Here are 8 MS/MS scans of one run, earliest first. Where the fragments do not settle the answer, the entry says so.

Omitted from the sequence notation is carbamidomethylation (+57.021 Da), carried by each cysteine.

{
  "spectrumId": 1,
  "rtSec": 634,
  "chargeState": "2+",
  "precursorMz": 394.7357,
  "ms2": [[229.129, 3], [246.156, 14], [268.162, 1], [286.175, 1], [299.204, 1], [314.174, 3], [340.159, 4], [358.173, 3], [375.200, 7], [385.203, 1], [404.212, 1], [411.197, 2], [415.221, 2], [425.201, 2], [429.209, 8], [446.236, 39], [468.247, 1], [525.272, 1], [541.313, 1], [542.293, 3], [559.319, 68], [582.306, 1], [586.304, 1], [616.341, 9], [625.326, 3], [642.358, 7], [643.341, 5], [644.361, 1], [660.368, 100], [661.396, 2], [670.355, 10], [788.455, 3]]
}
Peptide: KTIAEAR
Conf.: 0.99
Lower-ranked matches: none
Modifications: none
Precursor mass error: +2.1 ppm
Intensity explained: 84%
Backbone bonds with an ion: 5 of 6
Protein's organism: Caulobacter vibrioides
Peak assignments: y2-NH3 = 229.129, y2 = 246.156, int(TIA) = 286.175, y3-NH3 = 358.173, y3 = 375.200, int(TIAE) = 415.221, y4-NH3 = 429.209, y4 = 446.236, y5-H2O = 541.313, y5-NH3 = 542.293, y5 = 559.319, y6-H2O = 642.358, y6-NH3 = 643.341, y6 = 660.368

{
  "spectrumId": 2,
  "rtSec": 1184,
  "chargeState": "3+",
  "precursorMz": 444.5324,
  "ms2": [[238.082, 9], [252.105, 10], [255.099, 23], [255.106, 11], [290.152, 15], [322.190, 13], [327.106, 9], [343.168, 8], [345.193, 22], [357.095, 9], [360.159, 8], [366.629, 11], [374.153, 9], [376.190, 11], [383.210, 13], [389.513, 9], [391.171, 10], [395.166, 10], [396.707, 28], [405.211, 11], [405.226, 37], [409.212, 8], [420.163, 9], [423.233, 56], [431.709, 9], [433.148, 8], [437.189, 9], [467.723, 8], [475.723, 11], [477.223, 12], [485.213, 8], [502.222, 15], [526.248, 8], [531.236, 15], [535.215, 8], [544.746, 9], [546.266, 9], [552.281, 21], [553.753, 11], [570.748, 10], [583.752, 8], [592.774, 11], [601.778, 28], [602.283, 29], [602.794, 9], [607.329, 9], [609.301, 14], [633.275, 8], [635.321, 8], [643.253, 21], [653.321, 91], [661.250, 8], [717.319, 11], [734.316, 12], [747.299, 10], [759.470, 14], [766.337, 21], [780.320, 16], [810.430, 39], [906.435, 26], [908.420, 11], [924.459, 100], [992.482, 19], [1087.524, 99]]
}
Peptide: EDYDRTETFR
Conf.: 0.99
Lower-ranked matches: none
Modifications: none
Precursor mass error: -2.7 ppm
Intensity explained: 39%
Backbone bonds with an ion: 6 of 9
Protein's organism: Caulobacter vibrioides
Peak assignments: y2 = 322.190, y6-NH3^2 = 396.707, y3-H2O = 405.226, y3 = 423.233, y4 = 552.281, y9-H2O^2 = 592.774, y9^2 = 601.778, y9^2 13C = 602.283, y5-H2O = 635.321, b6 = 780.320, y7 = 924.459, y8 = 1087.524

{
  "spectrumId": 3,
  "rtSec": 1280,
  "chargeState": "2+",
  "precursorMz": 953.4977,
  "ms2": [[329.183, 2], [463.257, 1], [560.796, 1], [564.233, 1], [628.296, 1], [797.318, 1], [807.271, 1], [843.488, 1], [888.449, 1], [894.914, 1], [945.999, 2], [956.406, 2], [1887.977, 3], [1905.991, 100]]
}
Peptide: not identified

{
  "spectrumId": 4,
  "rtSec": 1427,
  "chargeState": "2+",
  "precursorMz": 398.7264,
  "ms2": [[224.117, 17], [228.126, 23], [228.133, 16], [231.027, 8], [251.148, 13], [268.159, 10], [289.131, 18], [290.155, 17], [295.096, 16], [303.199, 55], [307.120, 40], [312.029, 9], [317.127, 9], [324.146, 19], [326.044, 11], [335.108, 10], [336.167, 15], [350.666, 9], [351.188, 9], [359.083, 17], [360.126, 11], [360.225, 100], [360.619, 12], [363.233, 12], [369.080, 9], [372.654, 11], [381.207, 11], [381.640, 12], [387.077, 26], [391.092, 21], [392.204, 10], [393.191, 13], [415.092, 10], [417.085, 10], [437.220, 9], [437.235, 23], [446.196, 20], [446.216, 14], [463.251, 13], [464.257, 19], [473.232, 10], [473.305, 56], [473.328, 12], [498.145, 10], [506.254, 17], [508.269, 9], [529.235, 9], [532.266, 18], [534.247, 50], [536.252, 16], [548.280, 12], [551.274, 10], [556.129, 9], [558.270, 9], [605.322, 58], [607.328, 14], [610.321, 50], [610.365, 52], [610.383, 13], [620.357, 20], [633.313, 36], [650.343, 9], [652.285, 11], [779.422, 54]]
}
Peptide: WHLGGVK
Conf.: 0.99
Lower-ranked matches: none
Modifications: none
Precursor mass error: -1.1 ppm
Intensity explained: 27%
Backbone bonds with an ion: 6 of 6
Protein's organism: Caulobacter vibrioides
Peak assignments: int(LGG) = 228.133, y3 = 303.199, b2 = 324.146, y4 = 360.225, b3 = 437.235, y5 = 473.305, b5 = 551.274, y6 = 610.365, b6 = 650.343

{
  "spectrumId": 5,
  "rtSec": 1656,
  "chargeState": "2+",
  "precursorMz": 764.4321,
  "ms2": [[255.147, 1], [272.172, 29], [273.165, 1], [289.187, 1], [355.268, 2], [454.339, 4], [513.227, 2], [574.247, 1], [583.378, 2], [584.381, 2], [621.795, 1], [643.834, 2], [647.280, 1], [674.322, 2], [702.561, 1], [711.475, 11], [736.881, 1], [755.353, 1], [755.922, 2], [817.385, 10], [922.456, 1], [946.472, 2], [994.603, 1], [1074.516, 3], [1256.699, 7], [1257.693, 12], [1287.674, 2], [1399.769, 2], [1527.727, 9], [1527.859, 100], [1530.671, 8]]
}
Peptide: KLLVEKPGEFDPR
Conf.: 0.99
Lower-ranked matches: none
Modifications: none
Precursor mass error: +2.6 ppm
Intensity explained: 78%
Backbone bonds with an ion: 8 of 12
Protein's organism: Caulobacter vibrioides
Peak assignments: y2-NH3 = 255.147, y2 = 272.172, b3 = 355.268, b4 = 454.339, b5 = 583.378, y11^2 = 643.834, b6 = 711.475, precursor-NH3^2 = 755.922, y7 = 817.385, b9 = 994.603, y9 = 1074.516, b11 = 1256.699, y12 = 1399.769, precursor = 1527.859

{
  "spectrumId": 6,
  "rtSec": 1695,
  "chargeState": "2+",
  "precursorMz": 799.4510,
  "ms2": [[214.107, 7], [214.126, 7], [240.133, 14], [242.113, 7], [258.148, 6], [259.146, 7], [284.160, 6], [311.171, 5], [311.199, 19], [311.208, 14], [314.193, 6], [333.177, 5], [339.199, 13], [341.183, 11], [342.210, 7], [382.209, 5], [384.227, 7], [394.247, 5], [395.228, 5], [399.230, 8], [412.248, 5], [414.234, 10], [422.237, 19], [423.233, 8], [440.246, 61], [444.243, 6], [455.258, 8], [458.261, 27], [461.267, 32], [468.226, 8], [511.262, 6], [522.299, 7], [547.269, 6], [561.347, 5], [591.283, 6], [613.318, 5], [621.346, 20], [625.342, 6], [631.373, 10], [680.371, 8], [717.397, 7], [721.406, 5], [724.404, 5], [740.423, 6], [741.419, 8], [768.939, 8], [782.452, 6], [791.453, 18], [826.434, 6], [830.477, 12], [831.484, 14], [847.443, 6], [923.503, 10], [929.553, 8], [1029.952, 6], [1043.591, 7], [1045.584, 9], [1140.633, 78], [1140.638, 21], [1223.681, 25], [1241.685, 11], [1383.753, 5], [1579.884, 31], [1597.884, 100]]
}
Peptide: VGTVTPNVAQAVKDAK
Conf.: 0.99
Lower-ranked matches: none
Modifications: none
Precursor mass error: +2.5 ppm
Intensity explained: 51%
Backbone bonds with an ion: 10 of 15
Protein's organism: Caulobacter vibrioides
Peak assignments: b3-H2O = 240.133, b3 = 258.148, int(PNV) = 311.171, y3 = 333.177, b4-H2O = 339.199, int(PNVA) = 382.209, int(AVKD) = 414.234, b5-H2O = 440.246, y4-NH3 = 444.243, b5 = 458.261, y4 = 461.267, y10^2 = 522.299, y12^2 = 621.346, y6 = 631.373, b15-H2O^2 = 717.397, y14^2 = 721.406, y7-H2O = 741.419, y8 = 830.477, y9 = 929.553, y10 = 1043.591, y11 = 1140.638, y12-H2O = 1223.681, y12 = 1241.685, precursor = 1597.884

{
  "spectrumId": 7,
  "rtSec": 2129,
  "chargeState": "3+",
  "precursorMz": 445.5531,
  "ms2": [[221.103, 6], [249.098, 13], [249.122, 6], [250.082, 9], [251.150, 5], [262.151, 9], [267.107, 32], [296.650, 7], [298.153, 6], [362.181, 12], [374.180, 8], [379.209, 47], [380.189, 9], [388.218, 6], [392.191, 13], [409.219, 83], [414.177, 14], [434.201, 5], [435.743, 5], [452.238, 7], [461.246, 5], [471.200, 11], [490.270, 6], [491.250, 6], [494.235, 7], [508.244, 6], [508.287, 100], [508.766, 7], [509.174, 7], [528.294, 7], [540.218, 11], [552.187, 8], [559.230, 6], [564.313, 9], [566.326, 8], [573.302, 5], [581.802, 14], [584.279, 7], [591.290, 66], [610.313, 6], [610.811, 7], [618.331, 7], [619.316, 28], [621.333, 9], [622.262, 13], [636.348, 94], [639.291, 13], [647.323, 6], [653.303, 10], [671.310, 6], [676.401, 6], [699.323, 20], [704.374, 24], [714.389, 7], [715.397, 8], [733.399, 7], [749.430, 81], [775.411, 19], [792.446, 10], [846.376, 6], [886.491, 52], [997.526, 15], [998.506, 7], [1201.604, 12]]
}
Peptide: DGFEHLQVFSR
Conf.: 0.99
Lower-ranked matches: none
Modifications: none
Precursor mass error: -3.0 ppm
Intensity explained: 63%
Backbone bonds with an ion: 8 of 10
Protein's organism: Caulobacter vibrioides
Peak assignments: int(EH-H2O) = 249.098, int(HL) = 251.150, y2 = 262.151, int(EH) = 267.107, int(EHL-H2O) = 362.181, int(HLQ) = 379.209, int(EHL) = 380.189, y3-NH3 = 392.191, y3 = 409.219, int(FEH) = 414.177, int(GFEH) = 471.200, y4-H2O = 490.270, y4 = 508.287, y9^2 = 581.802, y10^2 = 610.313, y10^2 13C = 610.811, y5-H2O = 618.331, y5-NH3 = 619.316, y5 = 636.348, y6 = 749.430, y7 = 886.491, y8-H2O = 997.526, y8-NH3 = 998.506, y10-H2O = 1201.604

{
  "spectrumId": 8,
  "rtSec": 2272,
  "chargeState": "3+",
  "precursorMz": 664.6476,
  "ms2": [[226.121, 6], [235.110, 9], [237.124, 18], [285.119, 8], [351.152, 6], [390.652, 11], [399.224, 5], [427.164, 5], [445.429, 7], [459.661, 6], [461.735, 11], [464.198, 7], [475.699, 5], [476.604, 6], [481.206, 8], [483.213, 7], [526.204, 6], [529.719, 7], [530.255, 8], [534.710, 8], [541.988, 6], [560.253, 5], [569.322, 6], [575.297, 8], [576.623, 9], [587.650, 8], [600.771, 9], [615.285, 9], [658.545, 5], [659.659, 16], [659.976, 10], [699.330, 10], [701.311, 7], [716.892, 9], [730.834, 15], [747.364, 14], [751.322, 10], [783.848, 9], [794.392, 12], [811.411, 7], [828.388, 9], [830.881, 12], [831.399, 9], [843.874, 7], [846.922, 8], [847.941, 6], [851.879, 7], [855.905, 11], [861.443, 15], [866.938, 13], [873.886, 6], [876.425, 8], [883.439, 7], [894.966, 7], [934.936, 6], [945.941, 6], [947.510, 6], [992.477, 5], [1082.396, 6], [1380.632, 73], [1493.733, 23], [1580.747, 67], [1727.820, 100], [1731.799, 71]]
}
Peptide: TYFSIGGGFVRDEAEMGR
Conf.: 0.90
Lower-ranked matches: none
Modifications: none
Precursor mass error: +0.1 ppm
Intensity explained: 39%
Backbone bonds with an ion: 5 of 17
Protein's organism: Caulobacter vibrioides
Peak assignments: a2 = 237.124, b4-H2O = 481.206, y14^2 = 747.364, y16-NH3^2 = 855.905, y17^2 = 945.941, y13 = 1380.632, y14 = 1493.733, y15 = 1580.747, y16 = 1727.820

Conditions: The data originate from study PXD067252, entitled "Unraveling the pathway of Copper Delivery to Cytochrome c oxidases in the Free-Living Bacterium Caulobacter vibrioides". The specimen is from Caulobacter vibrioides NA1000. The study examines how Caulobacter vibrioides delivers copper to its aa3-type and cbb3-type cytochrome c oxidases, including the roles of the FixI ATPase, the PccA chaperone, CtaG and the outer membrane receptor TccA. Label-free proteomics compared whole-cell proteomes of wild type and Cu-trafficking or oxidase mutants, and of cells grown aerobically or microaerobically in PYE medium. Sample details: strain: NA1000; material: whole cells. The sample was digested using trypsin. Instrument used: timsTOF Pro.